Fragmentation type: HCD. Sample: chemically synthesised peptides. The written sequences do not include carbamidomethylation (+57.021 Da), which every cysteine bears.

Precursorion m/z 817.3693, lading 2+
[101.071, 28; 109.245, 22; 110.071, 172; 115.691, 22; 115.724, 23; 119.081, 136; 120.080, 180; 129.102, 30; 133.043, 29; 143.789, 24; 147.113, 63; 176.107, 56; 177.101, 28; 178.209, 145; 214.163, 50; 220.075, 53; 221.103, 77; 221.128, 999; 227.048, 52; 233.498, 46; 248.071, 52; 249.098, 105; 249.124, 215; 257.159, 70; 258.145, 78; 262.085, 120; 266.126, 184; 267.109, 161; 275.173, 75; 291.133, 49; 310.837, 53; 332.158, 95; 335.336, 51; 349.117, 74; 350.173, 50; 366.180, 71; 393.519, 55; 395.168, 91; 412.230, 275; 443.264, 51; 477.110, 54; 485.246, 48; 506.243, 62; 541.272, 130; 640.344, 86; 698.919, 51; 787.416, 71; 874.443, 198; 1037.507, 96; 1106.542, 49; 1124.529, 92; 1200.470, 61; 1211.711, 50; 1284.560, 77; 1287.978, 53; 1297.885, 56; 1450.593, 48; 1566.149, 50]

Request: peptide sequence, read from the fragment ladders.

The neutral mass of the precursor (m/z 817.3693, 2+) is 1632.724 Da.

Start at 19.018 (water plus a proton) and follow the y series from the C-terminus:
y1 147.113: +128.095 = K
y2 275.173: +128.060 = Q
y3 412.230: +137.057 = H
y4 541.272: +129.042 = E
y5 640.344: +99.072 = V
y6 787.416: +147.072 = F
y7 874.443: +87.027 = S
y8 1037.507: +163.064 = Y
y9 1124.529: +87.022 = S
y10 1284.560: +160.031 = C(+57.02)
Remaining mass between the last y ion and MH+: 349.17 = an open gap

Reading the b ions from the N-terminus, with a proton (1.007) as the start:
b2 249.124: +248.117 = a gap that may be F + T (this step gives no order)
b3 350.173: +101.049 = T

Together the steps give [gap 248.117]TCSYSFVEHQK, with each open stretch written as its mass.

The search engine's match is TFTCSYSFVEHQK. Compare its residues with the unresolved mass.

248.117: TF, 248.116 by calculation
The whole peptide comes to 1632.724 Da, against 1632.724 measured.

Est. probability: 99%
Explained peaks: {"immonium Q": 101.071, "immonium H": 110.071, "immonium F": 120.080, "y1-H2O+": 129.102, "immonium C(cam)": 133.043, "y1+": 147.113, "internal-CS-CO": 220.075, "a2+": 221.128, "internal-CS": 248.071, "internal-EH-H2O": 249.098, "b2+": 249.124, "y2-H2O+": 257.159, "y2-NH3+": 258.145, "internal-TC": 262.085, "internal-HQ": 266.126, "internal-EH": 267.109, "y2+": 275.173, "b3-H2O+": 332.158, "internal-TCS": 349.117, "b3+": 350.173, "internal-VEH": 366.180, "internal-EHQ": 395.168, "y3+": 412.230, "y4+": 541.272, "y5+": 640.344, "y6+": 787.416, "y7+": 874.443, "y8+": 1037.507, "y9-H2O+": 1106.542, "y9+": 1124.529, "y10+": 1284.560}